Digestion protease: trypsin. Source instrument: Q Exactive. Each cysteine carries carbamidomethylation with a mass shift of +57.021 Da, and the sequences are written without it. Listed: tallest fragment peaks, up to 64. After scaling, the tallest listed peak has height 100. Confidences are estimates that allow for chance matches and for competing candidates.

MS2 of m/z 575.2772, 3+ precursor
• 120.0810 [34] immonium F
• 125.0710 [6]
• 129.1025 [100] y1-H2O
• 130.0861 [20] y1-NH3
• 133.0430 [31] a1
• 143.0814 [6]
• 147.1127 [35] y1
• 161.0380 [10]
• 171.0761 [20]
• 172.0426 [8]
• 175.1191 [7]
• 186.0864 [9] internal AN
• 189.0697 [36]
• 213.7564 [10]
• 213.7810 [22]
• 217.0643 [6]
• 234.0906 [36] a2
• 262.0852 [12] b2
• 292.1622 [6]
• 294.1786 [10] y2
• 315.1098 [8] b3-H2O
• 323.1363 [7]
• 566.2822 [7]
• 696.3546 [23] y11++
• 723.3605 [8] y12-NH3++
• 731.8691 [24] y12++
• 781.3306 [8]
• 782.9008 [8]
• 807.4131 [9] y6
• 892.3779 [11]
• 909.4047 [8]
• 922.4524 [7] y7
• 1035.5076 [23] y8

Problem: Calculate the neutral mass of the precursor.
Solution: The calculation (m/z − 1.00728) × 3 returns 1722.810 Da.

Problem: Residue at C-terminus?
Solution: It is lysine (K).

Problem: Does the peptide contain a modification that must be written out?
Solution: The answer is no.

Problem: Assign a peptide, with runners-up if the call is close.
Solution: CTANNKLDRNENFK [near certain, 99%]

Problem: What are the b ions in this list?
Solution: b2.

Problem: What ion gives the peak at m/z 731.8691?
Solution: You are looking at y12++ at m/z 731.8691, which corresponds to the last 12 residues (ANNKLDRNENFK), charge 2+.

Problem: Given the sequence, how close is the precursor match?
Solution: Referenced to the computed m/z of 575.2775, the error is -0.6 ppm.